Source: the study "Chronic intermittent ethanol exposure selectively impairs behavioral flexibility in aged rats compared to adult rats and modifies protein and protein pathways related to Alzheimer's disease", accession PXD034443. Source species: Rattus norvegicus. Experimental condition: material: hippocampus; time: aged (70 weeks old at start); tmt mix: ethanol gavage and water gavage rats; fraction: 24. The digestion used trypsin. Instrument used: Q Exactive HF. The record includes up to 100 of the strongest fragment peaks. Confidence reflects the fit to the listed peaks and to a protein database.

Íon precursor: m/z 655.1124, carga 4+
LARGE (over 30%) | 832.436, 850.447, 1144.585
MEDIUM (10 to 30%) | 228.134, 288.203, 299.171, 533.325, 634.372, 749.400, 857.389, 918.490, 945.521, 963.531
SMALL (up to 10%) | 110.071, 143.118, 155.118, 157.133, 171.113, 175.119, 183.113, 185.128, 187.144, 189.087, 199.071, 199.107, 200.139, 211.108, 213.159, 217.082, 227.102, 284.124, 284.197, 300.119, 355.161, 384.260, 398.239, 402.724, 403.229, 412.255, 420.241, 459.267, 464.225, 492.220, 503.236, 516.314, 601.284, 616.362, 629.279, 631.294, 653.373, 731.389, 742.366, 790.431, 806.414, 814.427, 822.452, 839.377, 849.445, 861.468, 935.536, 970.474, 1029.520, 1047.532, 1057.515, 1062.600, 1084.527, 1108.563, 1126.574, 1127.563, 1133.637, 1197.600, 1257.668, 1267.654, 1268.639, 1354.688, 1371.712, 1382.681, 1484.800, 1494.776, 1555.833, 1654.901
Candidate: [TMTpro]-DITDTLVAINIPEGAHHLDLR
How sure: 99%
Elemental formula: C109[13C]7H190N30[15N]2O36; Calculated mass: 2616.4196 Da; Mass error: +0.3 ppm; Explained intensity: 89%; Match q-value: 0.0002; Protein: Lysosomal Pro-X carboxypeptidase (Prcp, D4AA31); Residues: 437-457; Precursor neutral mass: 2616.420 Da; Order taken from the database: none
Peak identities: y1+ at 175.12; y2+ at 288.20; y3+ at 403.23; y4+ at 516.31; y5+ at 653.37; y6+ at 790.43; y7+ at 861.47; y8+ at 918.49; y9+ at 1047.53; y10+ at 1144.59; y11+ at 1257.67; y12+ at 1371.71; y13+ at 1484.80; y14+ at 1555.83; y15+ at 1654.90; b1+ at 420.24; b2+ at 533.33; b3+ at 634.37; b4+ at 749.40; b5+ at 850.45; b6+ at 963.53; b7+ at 1062.60; b8+ at 1133.64; y9-H2O+ at 1029.52; y10-H2O+ at 1126.57; y10-NH3+ at 1127.56; y12-NH3+ at 1354.69; b3-H2O+ at 616.36; b4-H2O+ at 731.39; b5-H2O+ at 832.44; b6-H2O+ at 945.52; a5+ at 822.45; a6+ at 935.54; int. VA-CO at 143.12; int. AI-CO at 157.13; int. VA at 171.11; int. AI at 185.13; int. TD-CO at 189.09; int. TD-H2O at 199.07; int. PE-CO at 199.11; int. IN-CO at 200.14; int. LV at 213.16; int. TD at 217.08; int. PE at 227.10; int. IN at 228.13; int. PEG at 284.12; int. LVA at 284.20; int. AIN at 299.17; int. PEGA at 355.16; int. VAIN at 398.24; int. AINI at 412.26; int. PEGAH at 492.22; int. HHLD at 503.24; int. PEGAHH at 629.28; imm. H at 110.07